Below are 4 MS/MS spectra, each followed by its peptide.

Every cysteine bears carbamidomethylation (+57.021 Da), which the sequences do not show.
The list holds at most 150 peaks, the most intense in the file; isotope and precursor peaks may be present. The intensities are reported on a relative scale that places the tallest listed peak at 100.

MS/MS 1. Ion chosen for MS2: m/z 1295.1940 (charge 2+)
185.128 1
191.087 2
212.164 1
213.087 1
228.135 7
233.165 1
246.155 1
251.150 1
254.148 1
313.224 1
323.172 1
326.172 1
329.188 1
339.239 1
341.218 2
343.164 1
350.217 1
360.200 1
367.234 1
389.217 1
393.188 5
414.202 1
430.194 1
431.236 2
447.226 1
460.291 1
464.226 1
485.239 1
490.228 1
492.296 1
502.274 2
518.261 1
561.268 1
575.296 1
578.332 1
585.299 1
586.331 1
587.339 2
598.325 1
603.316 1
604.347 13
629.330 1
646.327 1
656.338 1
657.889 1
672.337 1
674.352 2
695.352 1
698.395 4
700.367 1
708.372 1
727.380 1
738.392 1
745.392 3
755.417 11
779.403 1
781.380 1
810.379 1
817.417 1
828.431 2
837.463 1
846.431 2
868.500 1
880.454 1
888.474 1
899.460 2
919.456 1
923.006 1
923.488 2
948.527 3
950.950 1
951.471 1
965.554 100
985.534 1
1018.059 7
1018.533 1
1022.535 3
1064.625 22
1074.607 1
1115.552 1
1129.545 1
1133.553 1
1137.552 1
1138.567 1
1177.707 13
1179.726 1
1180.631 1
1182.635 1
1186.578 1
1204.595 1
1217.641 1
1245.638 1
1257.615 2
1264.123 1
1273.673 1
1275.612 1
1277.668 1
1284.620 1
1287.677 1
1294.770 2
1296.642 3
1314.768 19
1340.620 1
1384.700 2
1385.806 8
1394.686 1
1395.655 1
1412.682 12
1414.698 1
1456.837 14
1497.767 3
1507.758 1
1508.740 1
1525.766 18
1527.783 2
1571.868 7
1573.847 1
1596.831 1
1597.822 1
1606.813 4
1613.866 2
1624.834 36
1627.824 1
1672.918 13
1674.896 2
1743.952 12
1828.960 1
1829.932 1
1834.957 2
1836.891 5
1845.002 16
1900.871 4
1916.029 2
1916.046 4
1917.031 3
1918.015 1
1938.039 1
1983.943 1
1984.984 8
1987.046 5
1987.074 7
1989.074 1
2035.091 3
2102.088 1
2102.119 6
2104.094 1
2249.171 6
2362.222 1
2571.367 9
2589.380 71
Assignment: GVALFDAATATDAAHLVPIGPVAANAR
Assignment confidence: 99%
Fragment assignments:
- y10, 965.554
- precursor, 2589.380
- b17, 1624.834
- y11, 1064.625
- y13, 1314.768
- b16, 1525.766
- y19, 1845.002
- y15, 1456.837
- y17, 1672.918
- y12, 1177.707
- y18, 1743.952
- b15, 1412.682
- y8, 755.417
- y14, 1385.806
- y16, 1571.868
- b3, 228.135
- y21, 1987.074
- y23, 2249.171
- b17-H2O, 1606.813
- y7, 698.395
- a16, 1497.767
- b8, 745.392
- y10-NH3, 948.527
- y20 isotope, 1917.031
- b4, 341.218
- b7, 674.352
- b19, 1834.957
- b10-H2O, 899.460
- y4, 431.236
- y5, 502.274
- y20, 1916.029
- b9-H2O, 828.431
- b9, 846.431
- b14-H2O, 1257.615
- a17, 1596.831
- a17 isotope, 1597.822
- int ALFD, 447.226
- a4, 313.224
- b16-H2O, 1507.758
- b12, 1133.553
- b13-H2O, 1186.578
- y22, 2102.088
- y8-NH3, 738.392
- b7-H2O, 656.338
- int HL, 251.150
- b6, 603.316
- int AL, 185.128
- y19^2, 923.006
- y3, 360.200
- b13, 1204.595
- int VPIG, 367.234
- y2, 246.155
- y9, 868.500
- y21-NH3^2, 985.534
- int HLV, 350.217
- b14, 1275.612
- y13^2, 657.889
- int GPV, 254.148
- b8-H2O, 727.380
- b6-H2O, 585.299

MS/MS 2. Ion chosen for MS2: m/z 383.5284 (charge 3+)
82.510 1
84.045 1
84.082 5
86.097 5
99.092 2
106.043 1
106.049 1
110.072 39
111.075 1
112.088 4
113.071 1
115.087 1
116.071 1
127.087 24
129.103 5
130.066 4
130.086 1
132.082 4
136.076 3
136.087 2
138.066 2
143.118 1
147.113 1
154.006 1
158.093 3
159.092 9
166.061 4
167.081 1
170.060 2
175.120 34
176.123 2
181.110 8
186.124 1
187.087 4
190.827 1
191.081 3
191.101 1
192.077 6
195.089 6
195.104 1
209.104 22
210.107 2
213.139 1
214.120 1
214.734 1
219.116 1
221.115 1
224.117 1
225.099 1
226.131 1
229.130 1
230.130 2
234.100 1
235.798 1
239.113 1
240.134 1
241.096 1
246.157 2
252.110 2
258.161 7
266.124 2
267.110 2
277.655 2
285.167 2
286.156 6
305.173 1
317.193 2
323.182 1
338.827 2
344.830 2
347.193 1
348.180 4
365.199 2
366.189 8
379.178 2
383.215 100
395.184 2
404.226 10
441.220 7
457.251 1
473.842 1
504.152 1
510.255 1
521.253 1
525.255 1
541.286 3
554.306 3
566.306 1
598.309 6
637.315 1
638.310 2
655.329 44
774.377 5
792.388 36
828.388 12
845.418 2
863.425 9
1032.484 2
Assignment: VWAHGGHSAAR
Assignment confidence: 99%
Fragment assignments:
- y7, 655.329
- imm. H, 110.072
- y8, 792.388
- y1, 175.120
- int AH, 209.104
- y4, 404.226
- y9, 863.425
- imm. W, 159.092
- int AH-CO, 181.110
- a2, 258.161
- int HG, 195.089
- y6, 598.309
- b2, 286.156
- y8-H2O, 774.377
- imm. R-NH3, 112.088
- y1-NH3, 158.093
- y5, 541.286
- y10-NH3, 1032.484
- y9-H2O, 845.418
- y2, 246.157
- int AH isotope, 210.107
- int HGG, 252.110
- y1 isotope, 176.123
- int WAH, 395.184
- y3, 317.193
- int AHG, 266.124
- y10^2, 525.255
- y7-H2O, 637.315
- y2-NH3, 229.130
- imm. H isotope, 111.075
- int HS, 225.099

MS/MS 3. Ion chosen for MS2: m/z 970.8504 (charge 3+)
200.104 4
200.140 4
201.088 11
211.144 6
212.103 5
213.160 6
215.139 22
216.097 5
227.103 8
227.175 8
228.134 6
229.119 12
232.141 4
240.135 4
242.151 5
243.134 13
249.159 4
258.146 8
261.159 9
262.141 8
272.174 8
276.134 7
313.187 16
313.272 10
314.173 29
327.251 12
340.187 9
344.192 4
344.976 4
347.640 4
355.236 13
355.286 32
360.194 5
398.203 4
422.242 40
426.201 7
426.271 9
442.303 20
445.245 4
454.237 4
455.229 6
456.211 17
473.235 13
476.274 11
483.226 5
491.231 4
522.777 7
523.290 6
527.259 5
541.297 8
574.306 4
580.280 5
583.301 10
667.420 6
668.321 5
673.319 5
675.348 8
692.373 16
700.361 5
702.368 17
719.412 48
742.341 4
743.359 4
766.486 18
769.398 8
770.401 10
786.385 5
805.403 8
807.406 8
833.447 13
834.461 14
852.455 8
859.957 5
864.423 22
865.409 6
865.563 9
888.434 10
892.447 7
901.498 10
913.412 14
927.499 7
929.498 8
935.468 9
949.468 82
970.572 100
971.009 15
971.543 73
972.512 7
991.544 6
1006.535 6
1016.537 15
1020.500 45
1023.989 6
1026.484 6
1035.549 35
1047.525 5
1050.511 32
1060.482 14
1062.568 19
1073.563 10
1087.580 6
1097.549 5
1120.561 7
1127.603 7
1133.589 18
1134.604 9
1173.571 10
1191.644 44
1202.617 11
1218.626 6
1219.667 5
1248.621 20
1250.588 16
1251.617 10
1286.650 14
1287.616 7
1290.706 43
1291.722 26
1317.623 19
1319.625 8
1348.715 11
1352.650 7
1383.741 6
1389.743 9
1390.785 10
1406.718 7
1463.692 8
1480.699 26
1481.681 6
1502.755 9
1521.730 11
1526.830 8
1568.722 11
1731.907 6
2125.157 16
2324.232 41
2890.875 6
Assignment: ILQALGAVVPELWGGSADLAGSNNTTIDK
Assignment confidence: 90%
Fragment assignments:
- y9, 949.468
- y10, 1020.500
- y12, 1248.621
- b8, 766.486
- y11, 1133.589
- b3, 355.236
- y4, 476.274
- b13, 1390.785
- b9, 865.563
- b4, 426.271
- y7, 805.403
- y2, 262.141
- y13, 1319.625
- y15, 1463.692
- b2, 227.175
- y8, 892.447
- b7, 667.420
Probable co-eluting peptide: ITSGNLAELIDQQHVVGVTTNPSIFQK (3+, m/z 970.52): b2 215.139, y3 422.242, b5 473.235, y6 719.412, y9 1035.549, b11 1127.603, y11 1191.644, y12 1290.706, y14 1526.830, y21 2324.232

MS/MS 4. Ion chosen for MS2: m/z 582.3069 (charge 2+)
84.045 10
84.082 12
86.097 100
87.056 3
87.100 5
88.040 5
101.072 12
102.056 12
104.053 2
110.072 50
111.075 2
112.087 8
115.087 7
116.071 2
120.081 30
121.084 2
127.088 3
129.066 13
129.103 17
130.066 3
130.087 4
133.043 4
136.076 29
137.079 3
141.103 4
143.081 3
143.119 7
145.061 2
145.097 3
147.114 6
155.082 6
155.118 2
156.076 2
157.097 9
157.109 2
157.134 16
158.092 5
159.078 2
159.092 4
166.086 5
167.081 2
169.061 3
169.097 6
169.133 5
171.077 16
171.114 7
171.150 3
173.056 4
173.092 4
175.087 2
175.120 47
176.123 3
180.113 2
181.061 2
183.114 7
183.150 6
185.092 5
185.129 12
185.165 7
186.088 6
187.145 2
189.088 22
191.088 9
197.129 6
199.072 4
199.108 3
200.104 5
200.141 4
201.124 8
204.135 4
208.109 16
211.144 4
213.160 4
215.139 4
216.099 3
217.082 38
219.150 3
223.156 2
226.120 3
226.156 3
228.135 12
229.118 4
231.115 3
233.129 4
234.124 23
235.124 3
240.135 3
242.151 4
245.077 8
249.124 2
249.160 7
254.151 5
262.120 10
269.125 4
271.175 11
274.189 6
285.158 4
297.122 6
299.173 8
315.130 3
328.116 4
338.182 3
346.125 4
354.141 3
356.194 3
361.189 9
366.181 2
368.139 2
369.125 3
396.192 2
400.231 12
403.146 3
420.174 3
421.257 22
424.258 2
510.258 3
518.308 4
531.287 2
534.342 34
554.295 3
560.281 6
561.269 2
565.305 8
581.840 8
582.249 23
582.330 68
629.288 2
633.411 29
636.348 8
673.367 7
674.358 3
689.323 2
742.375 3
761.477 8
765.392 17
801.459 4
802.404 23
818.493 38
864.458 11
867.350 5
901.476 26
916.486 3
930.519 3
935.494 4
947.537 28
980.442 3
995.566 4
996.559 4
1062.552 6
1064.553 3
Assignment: TDEGQVLFVR
Assignment confidence: 99%
Fragment assignments:
- imm. L/I, 86.097
- y1, 175.120
- b2, 217.082
- y7, 818.493
- y4, 534.342
- imm. F, 120.081
- y5, 633.411
- y8, 947.537
- a2, 189.088
- y3, 421.257
- imm. Q, 101.072
- imm. E, 102.056
- imm. E-H2O, 84.045
- imm. R-NH3, 112.087
- y6, 761.477
- int EGQ-H2O, 297.122
- y2, 274.189
- y9, 1062.552
- imm. D, 88.040
- imm. L/I isotope, 87.100
- y1-NH3, 158.092
- b3-H2O, 328.116
- b3, 346.125
- y7-NH3, 801.459
- b2-H2O, 199.072
- int GQV, 285.158
- int EGQ, 315.130
- y1 isotope, 176.123
- b4, 403.146
- y8-NH3, 930.519
- y1-H2O, 157.109
- imm. F isotope, 121.084

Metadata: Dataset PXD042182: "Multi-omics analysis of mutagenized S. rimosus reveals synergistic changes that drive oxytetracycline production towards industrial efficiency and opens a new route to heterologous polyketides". Biological source: Streptomyces rimosus subsp. rimosus. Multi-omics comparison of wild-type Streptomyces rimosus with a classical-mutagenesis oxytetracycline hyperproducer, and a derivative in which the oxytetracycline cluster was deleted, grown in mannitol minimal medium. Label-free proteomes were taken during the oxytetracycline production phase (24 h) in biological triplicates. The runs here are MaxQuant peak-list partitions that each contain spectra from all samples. Peptides were generated by digestion with trypsin. The data come from Q Exactive HF. The software merged each recognised isotope cluster into one peak at charge 1.